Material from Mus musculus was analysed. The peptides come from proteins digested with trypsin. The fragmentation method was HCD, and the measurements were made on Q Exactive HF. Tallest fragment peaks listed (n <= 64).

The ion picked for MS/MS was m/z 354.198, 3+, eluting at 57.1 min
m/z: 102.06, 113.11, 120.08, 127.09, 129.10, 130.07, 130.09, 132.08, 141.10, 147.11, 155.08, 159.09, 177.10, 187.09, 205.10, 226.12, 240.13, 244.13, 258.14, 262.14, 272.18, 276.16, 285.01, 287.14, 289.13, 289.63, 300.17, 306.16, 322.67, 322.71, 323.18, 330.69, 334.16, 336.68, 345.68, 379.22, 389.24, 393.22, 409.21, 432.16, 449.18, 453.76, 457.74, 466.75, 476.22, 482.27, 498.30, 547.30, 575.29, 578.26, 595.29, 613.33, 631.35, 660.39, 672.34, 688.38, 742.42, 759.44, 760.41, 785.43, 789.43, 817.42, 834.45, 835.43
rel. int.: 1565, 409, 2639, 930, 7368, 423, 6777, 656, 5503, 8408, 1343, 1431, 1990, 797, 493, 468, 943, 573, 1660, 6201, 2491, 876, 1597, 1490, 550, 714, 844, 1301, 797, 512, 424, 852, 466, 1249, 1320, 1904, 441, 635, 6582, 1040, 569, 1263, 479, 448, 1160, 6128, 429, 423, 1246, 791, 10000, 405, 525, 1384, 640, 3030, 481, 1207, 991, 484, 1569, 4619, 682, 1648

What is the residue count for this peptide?
It has 9 residues.

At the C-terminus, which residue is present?
K = lysine.

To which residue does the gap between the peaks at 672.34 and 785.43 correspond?
Gap of 113.09 observed, consistent with residue mass 113.08 for leucine or isoleucine (L/I).

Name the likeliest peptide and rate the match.
PGFDRVLEK, 99%

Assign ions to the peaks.
102.06 = immonium E, 120.08 = immonium F, 127.09 = a2, 129.10 = y1-H2O, 130.09 = y1-NH3, 147.11 = y1, 155.08 = b2, 258.14 = y2-H2O, 276.16 = y2, 287.14 = b5++, 322.71 = y5++, 336.68 = b6++, 389.24 = y3, 393.22 = b7++, 453.76 = y7++, 457.74 = b8++, 476.22 = internal-GFDR, 482.27 = y8++, 498.30 = internal-RVLE, 672.34 = b6, 742.42 = y6-NH3, 759.44 = y6, 785.43 = b7

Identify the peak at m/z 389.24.
The ion y3 accounts for m/z 389.24: the last 3 residues (LEK), charge 1+.